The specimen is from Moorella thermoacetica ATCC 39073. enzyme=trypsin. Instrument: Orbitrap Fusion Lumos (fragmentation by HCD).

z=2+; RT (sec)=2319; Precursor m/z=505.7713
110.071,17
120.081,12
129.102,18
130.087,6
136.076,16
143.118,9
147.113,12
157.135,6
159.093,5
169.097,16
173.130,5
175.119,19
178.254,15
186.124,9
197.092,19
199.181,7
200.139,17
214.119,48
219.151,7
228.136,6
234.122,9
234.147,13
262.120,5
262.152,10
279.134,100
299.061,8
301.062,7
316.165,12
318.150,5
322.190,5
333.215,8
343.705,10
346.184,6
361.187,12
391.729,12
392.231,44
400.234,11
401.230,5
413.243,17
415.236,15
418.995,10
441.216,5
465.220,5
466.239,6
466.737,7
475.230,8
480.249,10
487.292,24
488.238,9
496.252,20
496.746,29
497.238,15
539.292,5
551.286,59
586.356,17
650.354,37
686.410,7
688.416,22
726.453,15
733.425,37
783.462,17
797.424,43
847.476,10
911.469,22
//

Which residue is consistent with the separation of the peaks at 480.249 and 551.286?
They sit 71.037 apart, and that matches alanine (A) (residue mass 71.037).

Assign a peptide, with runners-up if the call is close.
VNFVAM[Oxidation]VSK
Probability: 0.99

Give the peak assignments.
147.113 = y(1), 234.147 = y(2), 333.215 = y(3), 480.249 = y(4), 551.286 = y(5), 650.354 = y(6), 797.424 = y(7), 911.469 = y(8), 214.119 = b(2), 361.187 = b(3), 129.102 = y(1)-H2O, 130.087 = y(1)-NH3, 586.356 = y(6)-CH4SO, 733.425 = y(7)-CH4SO, 197.092 = b(2)-NH3, 186.124 = a(2), 318.150 = int. VAM[Oxidation], 465.220 = int. FVAM[Oxidation], 120.081 = imm. F

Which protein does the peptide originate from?
Alanine--tRNA ligase (alaS, Q2RHZ3), residues 816 to 824; number of other genes with the same peptide: 1.